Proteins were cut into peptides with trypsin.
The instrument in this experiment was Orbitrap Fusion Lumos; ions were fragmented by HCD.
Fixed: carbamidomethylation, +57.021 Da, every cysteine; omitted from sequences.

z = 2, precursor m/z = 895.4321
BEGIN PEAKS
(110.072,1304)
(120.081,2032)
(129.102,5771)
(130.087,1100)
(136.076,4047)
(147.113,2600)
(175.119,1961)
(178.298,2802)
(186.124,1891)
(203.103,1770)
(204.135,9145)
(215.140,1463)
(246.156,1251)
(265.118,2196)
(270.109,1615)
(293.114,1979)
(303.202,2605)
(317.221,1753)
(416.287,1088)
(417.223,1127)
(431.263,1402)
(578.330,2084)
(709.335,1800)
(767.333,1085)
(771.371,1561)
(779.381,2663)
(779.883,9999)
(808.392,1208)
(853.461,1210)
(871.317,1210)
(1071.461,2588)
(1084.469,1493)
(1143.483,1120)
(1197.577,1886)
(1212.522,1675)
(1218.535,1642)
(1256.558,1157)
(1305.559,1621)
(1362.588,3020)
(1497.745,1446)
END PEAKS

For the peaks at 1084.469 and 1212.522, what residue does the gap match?
The two peaks differ by 128.053; this matches glutamine (Q), residue mass 128.059.

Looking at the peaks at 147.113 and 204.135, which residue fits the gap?
Difference 57.022, in line with glycine (G) (residue mass 57.021).

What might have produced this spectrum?
YEGDKSEQFQFNIGK (probable)

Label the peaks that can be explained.
120.081 is imm. F; 129.102 is y1-H2O; 130.087 is y1-NH3; 136.076 is imm. Y; 147.113 is y1; 186.124 is y2-H2O; 204.135 is y2; 265.118 is a2; 293.114 is b2; 317.221 is y3; 431.263 is y4; 578.330 is y5; 853.461 is y7; 1084.469 is b9; 1197.577 is y10; 1212.522 is b10; 1497.745 is y13

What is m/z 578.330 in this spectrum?
m/z 578.330: y5, the last 5 residues (FNIGK), charge 1+.

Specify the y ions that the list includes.
y1, y2, y3, y4, y5, y7, y10 and y13.

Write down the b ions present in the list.
b2, b9 and b10.

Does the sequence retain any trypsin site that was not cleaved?
Yes, 1; the enzyme did not cut after K5.